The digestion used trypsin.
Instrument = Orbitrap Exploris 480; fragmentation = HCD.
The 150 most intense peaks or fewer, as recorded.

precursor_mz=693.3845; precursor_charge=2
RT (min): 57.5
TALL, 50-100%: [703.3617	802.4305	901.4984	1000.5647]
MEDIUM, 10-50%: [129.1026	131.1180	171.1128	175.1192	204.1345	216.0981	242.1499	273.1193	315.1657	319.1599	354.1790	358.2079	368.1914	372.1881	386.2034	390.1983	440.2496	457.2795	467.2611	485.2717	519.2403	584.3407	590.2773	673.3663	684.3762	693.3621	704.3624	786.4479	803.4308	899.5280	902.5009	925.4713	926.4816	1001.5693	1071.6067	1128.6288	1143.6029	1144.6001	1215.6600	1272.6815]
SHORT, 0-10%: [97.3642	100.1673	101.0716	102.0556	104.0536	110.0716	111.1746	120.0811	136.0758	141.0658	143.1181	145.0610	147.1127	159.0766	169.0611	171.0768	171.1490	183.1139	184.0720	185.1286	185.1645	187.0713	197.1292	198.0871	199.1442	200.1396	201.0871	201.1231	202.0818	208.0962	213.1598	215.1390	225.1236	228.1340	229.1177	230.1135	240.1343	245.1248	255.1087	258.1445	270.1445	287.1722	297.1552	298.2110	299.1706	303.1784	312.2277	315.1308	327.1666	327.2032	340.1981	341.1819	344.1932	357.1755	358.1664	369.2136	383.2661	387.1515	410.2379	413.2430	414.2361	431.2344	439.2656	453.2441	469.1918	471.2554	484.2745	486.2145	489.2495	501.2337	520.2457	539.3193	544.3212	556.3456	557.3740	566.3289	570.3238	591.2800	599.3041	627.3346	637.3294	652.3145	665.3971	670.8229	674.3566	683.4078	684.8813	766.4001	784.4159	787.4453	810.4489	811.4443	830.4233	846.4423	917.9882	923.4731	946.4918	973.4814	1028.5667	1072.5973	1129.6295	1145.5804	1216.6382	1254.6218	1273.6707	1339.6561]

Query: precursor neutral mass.
1384.754 Da, obtained as 2 × (m/z − 1.00728).

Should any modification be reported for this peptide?
No reportable modification.

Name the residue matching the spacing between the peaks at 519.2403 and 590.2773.
The observed gap, 71.0370, agrees with the residue mass of alanine (A), 71.0371.

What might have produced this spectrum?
{"LGSGAVVVLAEADGK": "99%"}

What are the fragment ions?
  147.11 y1
  204.13 y2
  319.16 y3
  390.20 y4
  519.24 y5
  590.28 y6
  703.36 y7
  802.43 y8
  901.50 y9
  1000.56 y10
  1071.61 y11
  1128.63 y12
  1215.66 y13
  1272.68 y14
  171.11 b2
  258.14 b3
  315.17 b4
  386.20 b5
  485.27 b6
  584.34 b7
  683.41 b8
  129.10 y1-H2O
  372.19 y4-H2O
  501.23 y5-H2O
  784.42 y8-H2O
  240.13 b3-H2O
  297.16 b4-H2O
  368.19 b5-H2O
  467.26 b6-H2O
  566.33 b7-H2O
  665.40 b8-H2O
  143.12 a2
  287.17 a4
  358.21 a5
  457.28 a6
  556.35 a7
  684.38 precursor-H2O++
  145.06 internal GS
  159.08 internal AD-CO
  171.15 internal VV-CO
  184.07 internal GSG-H2O
  185.13 internal LA
  185.16 internal VL-CO
  187.07 internal AD
  198.09 internal SGA-H2O
  199.14 internal VV
  201.09 internal AE
  202.08 internal GSG
  213.16 internal VL
  216.10 internal SGA
  228.13 internal GAV
  273.12 internal GSGA
  298.21 internal VVV
  312.23 internal VVL
  327.20 internal GAVV
  383.27 internal VVLA
  387.15 internal AEAD
  102.06 immonium E
  520.25 y5 iso1
  591.28 y6 iso1
  684.88 precursor-H2O++ iso1
  704.36 y7 iso1
  803.43 y8 iso1
  902.50 y9 iso1
  1001.57 y10 iso1
  1129.63 y12 iso1

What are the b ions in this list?
b2, b3, b4, b5, b6, b7 and b8.

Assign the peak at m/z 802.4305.
The peak at m/z 802.4305 comes from y8, that is, the last 8 residues (VLAEADGK), charge 1+.

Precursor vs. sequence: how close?
Expected m/z 693.3854; deviation -1.3 ppm.

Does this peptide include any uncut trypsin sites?
Zero missed sites.